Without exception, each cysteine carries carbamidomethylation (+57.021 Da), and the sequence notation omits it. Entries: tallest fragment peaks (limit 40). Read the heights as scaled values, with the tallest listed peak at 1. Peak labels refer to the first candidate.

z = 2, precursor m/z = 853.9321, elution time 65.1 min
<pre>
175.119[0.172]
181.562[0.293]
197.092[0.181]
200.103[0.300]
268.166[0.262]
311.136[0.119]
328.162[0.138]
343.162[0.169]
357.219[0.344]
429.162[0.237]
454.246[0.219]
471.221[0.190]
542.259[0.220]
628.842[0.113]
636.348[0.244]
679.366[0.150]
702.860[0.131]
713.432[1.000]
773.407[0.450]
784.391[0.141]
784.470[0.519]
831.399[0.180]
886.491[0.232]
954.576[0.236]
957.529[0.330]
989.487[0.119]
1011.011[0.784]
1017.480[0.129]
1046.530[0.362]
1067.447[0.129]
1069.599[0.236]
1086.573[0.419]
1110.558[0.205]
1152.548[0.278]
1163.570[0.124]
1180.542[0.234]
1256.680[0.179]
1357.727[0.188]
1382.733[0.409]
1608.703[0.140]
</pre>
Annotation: [(175.119, "y1 +R"), (636.348, "y5"), (773.407, "y6 +H"), (886.491, "y7 +L"), (957.529, "y8 +A"), (1086.573, "y9 +E"), (1256.680, "y10 +K(+42.01)"), (628.842, "y10²⁺"), (1357.727, "y11 +T"), (679.366, "y11²⁺")]
Best hit: DAYTK(+42.01)EALHSFLNR
Posterior probability: 0.99
Alternatives: none
Modifications: acetylation on K5; Calculated mass: 1705.8424 Da; Precursor mass error: +4.3 ppm; Intensity explained: 24%; Species: Saccharomyces cerevisiae

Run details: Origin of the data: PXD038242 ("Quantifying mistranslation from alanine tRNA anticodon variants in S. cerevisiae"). Taxon: Saccharomyces cerevisiae. Experimental condition: material: cells; medium: medium lacking leucine and uracil. Enzymatic digestion was performed using trypsin. Instrument: Orbitrap Eclipse, HCD.